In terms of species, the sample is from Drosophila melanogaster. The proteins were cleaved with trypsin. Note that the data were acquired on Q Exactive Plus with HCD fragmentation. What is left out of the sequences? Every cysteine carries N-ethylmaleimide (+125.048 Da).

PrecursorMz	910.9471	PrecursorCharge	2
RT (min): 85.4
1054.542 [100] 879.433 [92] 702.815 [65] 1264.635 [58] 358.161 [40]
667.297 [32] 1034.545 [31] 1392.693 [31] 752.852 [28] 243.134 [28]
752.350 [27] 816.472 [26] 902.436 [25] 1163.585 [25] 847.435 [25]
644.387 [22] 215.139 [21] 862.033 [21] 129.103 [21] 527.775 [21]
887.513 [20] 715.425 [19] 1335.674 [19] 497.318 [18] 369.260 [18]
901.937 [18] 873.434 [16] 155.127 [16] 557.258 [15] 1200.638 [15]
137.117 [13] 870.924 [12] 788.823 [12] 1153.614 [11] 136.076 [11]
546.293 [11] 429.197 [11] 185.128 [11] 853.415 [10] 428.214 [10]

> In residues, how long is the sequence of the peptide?
17 residues in total.

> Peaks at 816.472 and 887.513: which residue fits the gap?
For a gap of 71.041, the match is alanine (A), with residue mass 71.037.

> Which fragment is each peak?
[(155.127, "y1"), (369.260, "y3"), (497.318, "y4"), (644.387, "y5"), (715.425, "y6"), (816.472, "y7"), (887.513, "y8"), (1034.545, "y9"), (1163.585, "y10"), (1264.635, "y11"), (1335.674, "y12"), (1392.693, "y13"), (243.134, "b2"), (358.161, "b3"), (429.197, "b4"), (557.258, "b6"), (137.117, "y1-18"), (1200.638, "y11-64"), (215.139, "a2"), (901.937, "parent-18^2"), (902.436, "parent-17^2")]

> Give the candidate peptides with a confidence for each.
LEDAGATEM[Oxidation]ATAFQTLK[Label:13C(6)15N(2)] (confident)